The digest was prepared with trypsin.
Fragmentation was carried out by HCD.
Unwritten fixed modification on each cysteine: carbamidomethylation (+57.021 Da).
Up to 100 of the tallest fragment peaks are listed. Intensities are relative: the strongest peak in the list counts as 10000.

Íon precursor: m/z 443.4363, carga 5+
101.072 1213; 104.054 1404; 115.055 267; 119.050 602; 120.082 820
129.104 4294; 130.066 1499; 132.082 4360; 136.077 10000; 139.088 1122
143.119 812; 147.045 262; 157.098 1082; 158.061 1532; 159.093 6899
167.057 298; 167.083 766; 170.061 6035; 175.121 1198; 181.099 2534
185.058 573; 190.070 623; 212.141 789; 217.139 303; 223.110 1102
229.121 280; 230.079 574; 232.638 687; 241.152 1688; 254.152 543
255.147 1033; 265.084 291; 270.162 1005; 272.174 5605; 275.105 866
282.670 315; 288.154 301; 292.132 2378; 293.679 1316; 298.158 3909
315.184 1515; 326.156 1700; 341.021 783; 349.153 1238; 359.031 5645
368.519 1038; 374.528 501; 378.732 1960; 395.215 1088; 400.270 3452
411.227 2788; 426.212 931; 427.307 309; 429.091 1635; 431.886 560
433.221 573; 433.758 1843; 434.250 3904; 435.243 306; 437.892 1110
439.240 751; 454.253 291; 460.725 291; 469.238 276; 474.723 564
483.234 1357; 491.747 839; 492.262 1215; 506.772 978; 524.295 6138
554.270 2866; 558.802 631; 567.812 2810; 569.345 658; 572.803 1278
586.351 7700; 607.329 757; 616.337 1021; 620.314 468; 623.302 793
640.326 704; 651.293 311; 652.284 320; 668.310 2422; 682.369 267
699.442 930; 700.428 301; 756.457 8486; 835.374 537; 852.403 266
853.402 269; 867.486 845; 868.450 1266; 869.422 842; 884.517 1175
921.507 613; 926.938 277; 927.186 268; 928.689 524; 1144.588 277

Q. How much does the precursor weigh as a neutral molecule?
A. First m/z − 1.00728, then × 5: 2212.145 Da.

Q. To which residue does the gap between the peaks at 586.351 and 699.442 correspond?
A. The match is leucine or isoleucine (L/I): gap 113.091, residue mass 113.084.

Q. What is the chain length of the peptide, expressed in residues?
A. The peptide has 18 residues.

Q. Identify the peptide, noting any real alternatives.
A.
1. WKPPMIDNPSYQGIWKPR	very strong, 99%

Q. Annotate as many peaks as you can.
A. imm Y (136.077); y6 (756.457); y4 (586.351); imm W (159.093); y8++ (524.295); y2 (272.174); b2-NH3 (298.158); y7-NH3++ (434.250); y3 (400.270); internal PPMID (554.270); y9++ (567.812); y10+++ (411.227); internal PPMIDN (668.310); internal YQ (292.132); y6++ (378.732); internal PPM (326.156); b2 (315.184); imm M (104.054); b8-NH3++ (483.234); y4++ (293.679); b7 (868.450); internal YQG (349.153); b4-NH3 (492.262); imm Q (101.072); y1 (175.121); y7 (884.517); b3-NH3 (395.215); b4++ (255.147); y10++ (616.337); b7-NH3++ (426.212); y5 (699.442); y7-NH3 (867.486); b8++ (491.747); b5-NH3 (623.302); y10-H2O++ (607.329); internal PPMI (439.240); b5 (640.326); y9-H2O++ (558.802); internal DN (230.079); internal KPPM (454.253); internal ID (229.121)

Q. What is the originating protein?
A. Calnexin (CANX, P27824), residues 383 to 400.